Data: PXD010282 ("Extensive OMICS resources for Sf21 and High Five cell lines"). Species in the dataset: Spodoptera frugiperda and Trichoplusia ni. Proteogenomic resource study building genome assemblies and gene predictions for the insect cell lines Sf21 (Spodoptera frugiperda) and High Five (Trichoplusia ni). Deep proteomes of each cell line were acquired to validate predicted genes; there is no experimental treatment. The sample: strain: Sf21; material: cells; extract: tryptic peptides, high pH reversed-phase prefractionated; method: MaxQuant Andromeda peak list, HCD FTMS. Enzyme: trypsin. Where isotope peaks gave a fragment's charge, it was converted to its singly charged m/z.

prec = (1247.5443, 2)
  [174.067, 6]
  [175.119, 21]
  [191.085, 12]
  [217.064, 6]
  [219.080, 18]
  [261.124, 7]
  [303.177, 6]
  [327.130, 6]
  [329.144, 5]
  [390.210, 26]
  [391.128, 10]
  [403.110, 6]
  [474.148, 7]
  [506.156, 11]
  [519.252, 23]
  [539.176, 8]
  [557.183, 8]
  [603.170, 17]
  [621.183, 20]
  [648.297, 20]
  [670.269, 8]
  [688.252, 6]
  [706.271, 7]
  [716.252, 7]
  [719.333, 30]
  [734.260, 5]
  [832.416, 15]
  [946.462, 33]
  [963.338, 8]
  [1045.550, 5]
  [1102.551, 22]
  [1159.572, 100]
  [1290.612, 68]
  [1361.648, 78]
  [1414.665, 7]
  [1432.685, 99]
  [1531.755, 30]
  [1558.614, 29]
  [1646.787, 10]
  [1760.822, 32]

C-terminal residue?
That is arginine (R).

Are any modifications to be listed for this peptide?
Yes, specifically oxidation on M1.

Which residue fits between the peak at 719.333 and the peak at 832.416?
The spacing of 113.083 matches leucine or isoleucine (L/I), whose residue mass is 113.084.

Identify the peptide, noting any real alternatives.
#1 M[+15.9949]AGDDDINDVAAMGGVNLAEESQR (99%)

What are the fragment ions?
y1 (175.119) | a2 (191.085) | b2 (219.080) | y2 (303.177) | b4-CH4SO (327.130) | internal NDV (329.144) | y3 (390.210) | b4 (391.128) | internal GDDD (403.110) | b5 (506.156) | y4 (519.252) | b6-CH4SO (557.183) | b6-H2O (603.170) | b6 (621.183) | y5 (648.297) | b7-CH4SO (670.269) | a7 (706.271) | b7-H2O (716.252) | y6 (719.333) | b7 (734.260) | y7 (832.416) | y8 (946.462) | b9 (963.338) | y10 (1102.551) | y11 (1159.572) | y12 (1290.612) | y13 (1361.648) | y14-H2O (1414.665) | y14 (1432.685) | y15 (1531.755) | y16 (1646.787) | y17 (1760.822)

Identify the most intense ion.
The identity of the m/z 1159.572 peak is y11: the last 11 residues (GGVNLAEESQR), charge 1+.

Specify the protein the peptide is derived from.
LOW QUALITY PROTEIN: transcription initiation factor TFIID subunit 4 (LOC118264772, A0A9R0EH10, Spodoptera frugiperda), residues 641 to 664; the same sequence is also encoded elsewhere (other genes: 4).